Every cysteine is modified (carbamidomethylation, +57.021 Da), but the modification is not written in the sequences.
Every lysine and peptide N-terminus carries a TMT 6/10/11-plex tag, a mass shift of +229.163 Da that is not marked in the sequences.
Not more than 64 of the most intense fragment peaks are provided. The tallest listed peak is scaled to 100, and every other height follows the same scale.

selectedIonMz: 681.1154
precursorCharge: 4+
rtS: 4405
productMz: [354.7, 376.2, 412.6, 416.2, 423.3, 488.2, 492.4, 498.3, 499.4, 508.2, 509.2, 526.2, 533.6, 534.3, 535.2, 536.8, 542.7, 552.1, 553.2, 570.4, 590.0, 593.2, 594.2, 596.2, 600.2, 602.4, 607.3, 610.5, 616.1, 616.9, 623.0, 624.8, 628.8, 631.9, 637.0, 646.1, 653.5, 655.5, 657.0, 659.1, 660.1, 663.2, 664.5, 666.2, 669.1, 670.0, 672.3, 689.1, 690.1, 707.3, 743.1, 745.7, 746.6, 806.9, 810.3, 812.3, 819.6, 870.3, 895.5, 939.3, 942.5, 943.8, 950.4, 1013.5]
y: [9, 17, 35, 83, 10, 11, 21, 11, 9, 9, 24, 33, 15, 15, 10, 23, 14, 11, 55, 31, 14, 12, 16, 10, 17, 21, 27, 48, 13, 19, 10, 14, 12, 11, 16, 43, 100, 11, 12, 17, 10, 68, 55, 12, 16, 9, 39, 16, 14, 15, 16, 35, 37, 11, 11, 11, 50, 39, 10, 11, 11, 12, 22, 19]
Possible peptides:
- ILHDDCTFLSAFGAVSKPER (99%)
Chemical formula: C116[13C]8H195N29[15N]2O35S | Precursor error: -1.3 ppm | Bond coverage: 6 of 19 | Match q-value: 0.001 | Measured neutral mass: 2720.432 Da
Fragment matches:
- 354.7: b4^2+
- 412.6: b5^2+
- 492.4: b6^2+
- 610.5: y9^2+
- 646.1: y10^2+
- 672.3: y16^3+
- 819.6: y13^2+
- 870.3: y14^2+

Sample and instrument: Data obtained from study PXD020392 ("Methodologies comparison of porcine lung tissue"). Species: Sus scrofa domesticus. The study compares lung proteomes of control pigs and pigs that breathed hydrogen sulfide, using this as a test case for MS2, SPS-MS3 and real-time-search MS3 acquisition of TMT-labelled peptides. All conditions are pooled in one TMT 11-plex, so each run holds a mix of control and H2S samples and differs only in acquisition method. Experimental condition: material: lung tissue; tmt mix: control and hydrogen sulfide inhalation lung samples; fraction: fraction 4. Digested with trypsin. Spectra were recorded on Orbitrap Fusion Lumos using CID fragmentation. Fragment m/z values are accurate only to about 0.5.